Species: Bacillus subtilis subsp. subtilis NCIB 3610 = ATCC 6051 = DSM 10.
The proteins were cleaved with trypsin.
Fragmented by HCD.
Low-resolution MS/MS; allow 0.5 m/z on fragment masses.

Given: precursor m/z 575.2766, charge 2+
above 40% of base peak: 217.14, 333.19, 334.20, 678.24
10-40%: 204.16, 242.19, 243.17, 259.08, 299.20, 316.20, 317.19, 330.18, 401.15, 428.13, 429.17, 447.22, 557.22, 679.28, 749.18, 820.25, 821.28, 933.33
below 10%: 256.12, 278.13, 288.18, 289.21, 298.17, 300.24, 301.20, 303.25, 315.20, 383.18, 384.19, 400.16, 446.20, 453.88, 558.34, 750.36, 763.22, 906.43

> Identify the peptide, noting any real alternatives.
  SEIAAPSSEMK (prob. 99%)

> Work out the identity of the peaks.
278.13 [y2]; 678.24 [y6]; 749.18 [y7]; 820.25 [y8]; 933.33 [y9]; 217.14 [b2]; 330.18 [b3]; 401.15 [b4]; 383.18 [b4-H2O]; 679.28 [y6 isotope]; 750.36 [y7 isotope]; 821.28 [y8 isotope]

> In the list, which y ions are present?
y2, y6, y7, y8 and y9.

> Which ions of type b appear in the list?
b2, b3 and b4.

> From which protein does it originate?
Alkaline phosphatase synthesis transcriptional regulatory protein PhoP (phoP, P13792), residues 121 to 131.

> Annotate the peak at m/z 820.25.
m/z: 820.25 | Ion: y8 | Description: the last 8 residues (AAPSSEMK), charge 1+